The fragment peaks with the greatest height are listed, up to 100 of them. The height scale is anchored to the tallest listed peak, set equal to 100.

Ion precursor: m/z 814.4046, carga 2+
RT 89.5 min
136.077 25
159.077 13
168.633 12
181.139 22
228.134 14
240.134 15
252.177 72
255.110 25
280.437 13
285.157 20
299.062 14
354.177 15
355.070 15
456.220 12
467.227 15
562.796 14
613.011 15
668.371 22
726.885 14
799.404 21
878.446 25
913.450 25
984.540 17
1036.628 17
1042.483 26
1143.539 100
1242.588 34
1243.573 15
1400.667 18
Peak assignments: 1143.54 is y10, 252.18 is y2, 1242.59 is y11, 1042.48 is y9, 913.45 is y8, 181.14 is y1, 668.37 is y6, 799.40 is y7, 285.16 is b3, 1400.67 is y13, 228.13 is b2, 159.08 is internal-GT
Possible sequences:
1) INGTVTENMSLTDAR(+6) 99%
Modified residues: a heavy SILAC label on R15
Error: -2.0 ppm
Explained intensity: 58%
Bonds covered: 10 of 14
From protein: Tight junction protein 2 (TJP2, Q9UDY2)
Species: Homo sapiens

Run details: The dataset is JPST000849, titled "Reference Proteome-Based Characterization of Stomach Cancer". The sample originates from Homo sapiens. Quantitative proteomic characterization of stomach (gastric) cancer cell lines using a SILAC-labelled reference proteome as an internal standard. Several gastric cancer cell lines (SNU-1, SNU-5, SNU-16, MKN-45, MKN-74) were analysed with replicates and peptide fractionation. Conditions of this sample: strain: MKN-74; material: cells; health: stomach cancer; fraction: fraction 7. Digest: trypsin. MS2 spectra: HCD, acquired on Q Exactive.